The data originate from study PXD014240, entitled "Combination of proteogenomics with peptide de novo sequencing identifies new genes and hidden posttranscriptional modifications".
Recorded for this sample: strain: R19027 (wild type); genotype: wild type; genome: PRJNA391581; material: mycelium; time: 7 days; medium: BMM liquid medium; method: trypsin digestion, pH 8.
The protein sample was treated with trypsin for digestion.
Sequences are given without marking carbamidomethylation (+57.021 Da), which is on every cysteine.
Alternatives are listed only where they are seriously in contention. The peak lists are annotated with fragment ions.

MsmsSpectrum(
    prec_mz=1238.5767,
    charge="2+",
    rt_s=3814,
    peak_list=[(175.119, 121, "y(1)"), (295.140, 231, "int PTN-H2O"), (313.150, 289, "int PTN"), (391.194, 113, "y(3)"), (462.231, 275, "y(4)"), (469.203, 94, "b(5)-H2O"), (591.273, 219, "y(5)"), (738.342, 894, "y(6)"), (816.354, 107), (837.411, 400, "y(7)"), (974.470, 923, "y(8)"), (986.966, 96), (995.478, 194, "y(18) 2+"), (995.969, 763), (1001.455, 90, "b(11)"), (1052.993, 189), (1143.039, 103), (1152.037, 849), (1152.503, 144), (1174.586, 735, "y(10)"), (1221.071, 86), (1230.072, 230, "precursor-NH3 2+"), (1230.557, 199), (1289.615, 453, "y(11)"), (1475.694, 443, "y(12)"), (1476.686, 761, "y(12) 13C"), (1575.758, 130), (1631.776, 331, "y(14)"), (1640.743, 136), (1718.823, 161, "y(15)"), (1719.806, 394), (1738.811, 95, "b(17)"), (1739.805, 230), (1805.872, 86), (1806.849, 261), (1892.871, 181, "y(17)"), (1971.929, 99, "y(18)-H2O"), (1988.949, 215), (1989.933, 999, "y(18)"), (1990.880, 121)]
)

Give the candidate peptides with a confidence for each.
1) SSPTNPSSSGVWDSIHVFEASER	secure

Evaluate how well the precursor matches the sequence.
That is an error of +3.5 ppm, since the calculated m/z is 1238.5724.

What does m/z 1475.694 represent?
Identity of m/z 1475.694: y(12) - the last 12 residues (WDSIHVFEASER), charge 1+.

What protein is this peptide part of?
F-actin-capping protein subunit beta (SMACR_05175, A0A8S8ZTX3), residues 158 to 180.